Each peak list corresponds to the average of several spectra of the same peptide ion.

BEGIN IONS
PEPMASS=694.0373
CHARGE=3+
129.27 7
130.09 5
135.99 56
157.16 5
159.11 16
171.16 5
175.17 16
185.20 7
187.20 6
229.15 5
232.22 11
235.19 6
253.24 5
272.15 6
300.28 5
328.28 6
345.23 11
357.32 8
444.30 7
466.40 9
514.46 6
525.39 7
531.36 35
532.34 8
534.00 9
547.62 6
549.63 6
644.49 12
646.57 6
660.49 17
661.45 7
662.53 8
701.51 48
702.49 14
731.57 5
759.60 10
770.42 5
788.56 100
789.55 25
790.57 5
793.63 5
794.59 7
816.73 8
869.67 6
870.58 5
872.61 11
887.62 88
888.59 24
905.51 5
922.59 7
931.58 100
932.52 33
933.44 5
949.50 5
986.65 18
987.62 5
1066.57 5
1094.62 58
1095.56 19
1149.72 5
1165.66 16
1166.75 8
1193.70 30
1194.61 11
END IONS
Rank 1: IREFNVGDYVVSGLWLGR
Confidence in the match: secure
Mods: none
Chemical formula: C96H146N26O26
Calculated monoisotopic mass: 2079.0902 Da
Share of listed intensity explained: 76%
Order not fixed by the main ion series: I1-N5, G7-D8
Ions assigned:
ion	m/z
y(1)-H2O	157.16
Imm-W	159.11
y(1)	175.17
y(2)	232.22
b(2)-NH3	253.24
y(3)-NH3	328.28
y(3)	345.23
y(8)++	444.30
b(8)++	466.40
y(4)-NH3	514.46
y(4)	531.36
y(4) isotope	532.34
y(5)	644.49
b(5)	660.49
y(6)	701.51
y(6) isotope	702.49
b(6)	759.60
y(7)	788.56
y(7) isotope	789.55
y(8)-H2O	869.67
y(8)	887.62
y(8) isotope	888.59
b(8)	931.58
b(8) isotope	932.52
y(9)	986.65
y(9) isotope	987.62
b(9)	1094.62
b(9) isotope	1095.56
y(10)	1149.72
a(10)	1165.66
b(10)	1193.70
b(10) isotope	1194.61

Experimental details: The sample was taken from Zea mays. Precursor fragmentation: HCD. Expect fragment mass errors of up to 0.5 m/z.